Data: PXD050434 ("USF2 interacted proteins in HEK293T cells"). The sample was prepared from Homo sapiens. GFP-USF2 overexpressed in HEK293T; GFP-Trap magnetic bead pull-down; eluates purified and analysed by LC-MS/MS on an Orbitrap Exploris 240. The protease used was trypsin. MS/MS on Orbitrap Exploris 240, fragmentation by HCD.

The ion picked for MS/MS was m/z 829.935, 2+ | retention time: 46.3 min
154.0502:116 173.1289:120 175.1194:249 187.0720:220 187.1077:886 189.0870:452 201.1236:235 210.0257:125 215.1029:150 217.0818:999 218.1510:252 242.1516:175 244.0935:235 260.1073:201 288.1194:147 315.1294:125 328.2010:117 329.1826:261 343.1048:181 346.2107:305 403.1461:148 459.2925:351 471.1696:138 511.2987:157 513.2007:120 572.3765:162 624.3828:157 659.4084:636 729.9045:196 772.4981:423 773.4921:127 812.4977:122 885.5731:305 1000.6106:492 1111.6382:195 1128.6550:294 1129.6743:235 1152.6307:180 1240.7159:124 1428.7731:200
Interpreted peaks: 187.0720: int(AD), 189.0870: a2, 201.1236: y2-NH3, 217.0818: b2, 218.1510: y2, 242.1516: int(LQ), 244.0935: int(DQ), 288.1194: b3, 315.1294: int(ADQ), 329.1826: y3-NH3, 346.2107: y3, 403.1461: b4, 459.2925: y4, 513.2007: b5-H2O, 572.3765: y5, 659.4084: y6, 772.4981: y7, 885.5731: y8, 1000.6106: y9, 1111.6382: y10-NH3, 1128.6550: y10
Proposed peptide: SEADQQDLLSLLQAK
How sure: 99%
Elemental formula: C70H119N19O27; Bonds covered: 12 of 14; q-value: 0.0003; Protein's organism: Homo sapiens; Cleavage: one end was not made by the enzyme